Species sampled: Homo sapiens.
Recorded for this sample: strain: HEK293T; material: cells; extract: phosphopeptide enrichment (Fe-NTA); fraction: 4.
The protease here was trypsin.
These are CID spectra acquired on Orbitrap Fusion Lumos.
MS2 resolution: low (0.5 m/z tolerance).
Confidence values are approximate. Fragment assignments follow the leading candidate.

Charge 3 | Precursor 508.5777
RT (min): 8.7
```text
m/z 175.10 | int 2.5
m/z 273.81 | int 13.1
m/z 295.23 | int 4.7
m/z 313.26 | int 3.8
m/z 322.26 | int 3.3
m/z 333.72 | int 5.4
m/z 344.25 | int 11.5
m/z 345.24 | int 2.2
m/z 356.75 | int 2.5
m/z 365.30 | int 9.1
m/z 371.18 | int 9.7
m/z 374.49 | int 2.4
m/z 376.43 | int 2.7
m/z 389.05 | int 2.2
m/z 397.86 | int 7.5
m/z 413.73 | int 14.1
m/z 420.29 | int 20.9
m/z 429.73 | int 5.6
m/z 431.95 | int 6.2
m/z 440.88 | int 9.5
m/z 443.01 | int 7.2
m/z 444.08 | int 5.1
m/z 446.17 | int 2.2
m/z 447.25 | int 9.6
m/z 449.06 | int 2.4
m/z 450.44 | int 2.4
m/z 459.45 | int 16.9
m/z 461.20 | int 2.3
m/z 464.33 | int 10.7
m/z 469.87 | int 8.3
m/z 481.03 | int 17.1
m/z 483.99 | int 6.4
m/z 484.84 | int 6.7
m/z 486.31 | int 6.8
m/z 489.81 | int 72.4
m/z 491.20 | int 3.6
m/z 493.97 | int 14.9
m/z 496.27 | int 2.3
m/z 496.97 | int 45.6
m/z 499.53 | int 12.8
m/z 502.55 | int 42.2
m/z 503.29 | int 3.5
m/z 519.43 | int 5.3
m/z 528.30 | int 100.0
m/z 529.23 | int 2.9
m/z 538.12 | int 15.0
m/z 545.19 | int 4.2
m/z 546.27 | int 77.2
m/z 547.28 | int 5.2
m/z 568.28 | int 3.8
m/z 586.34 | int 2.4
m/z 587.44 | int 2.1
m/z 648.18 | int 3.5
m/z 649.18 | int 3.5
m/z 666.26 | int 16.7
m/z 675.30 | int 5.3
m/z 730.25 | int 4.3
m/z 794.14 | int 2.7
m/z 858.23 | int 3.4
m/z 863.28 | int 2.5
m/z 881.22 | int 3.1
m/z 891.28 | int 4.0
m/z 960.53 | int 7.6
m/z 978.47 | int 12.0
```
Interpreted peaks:
175.10	y1 +R
371.18	y3 +PV
538.12	y4 +S(ph)
666.26	y5 +Q
333.72	y5++
397.86	y6++ +Q
881.22	y7 +S
978.47	y8 +P
489.81	y8++
344.25	b1 +(tmt)-N
546.27	b3 +MA
730.25	b5 +PS
429.73	b6++ +Q
493.97	b7++ +Q
675.30	b10++ +S(ph)PV
447.25	a2
273.81	b3++ or y2
440.88	y8-H3PO4++ or y7++
528.30	b8-H3PO4++ or b3-H2O
502.55	precursor-H2O+++
547.28	b3 M+1
Sequences that fit: {"(tmt)-NMAPSQQS(ph)PVR": "99%"}
Mods: a TMT 6/10/11-plex tag on the N-terminus and phosphorylation on S8
Share of listed intensity explained: 61%
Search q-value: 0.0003
Source protein: Abl interactor 2 (ABI2, Q9NYB9)
Organism: Homo sapiens
Precursor neutral mass: 1522.711 Da
Residues the ladder does not order: M2-A3, P9-V10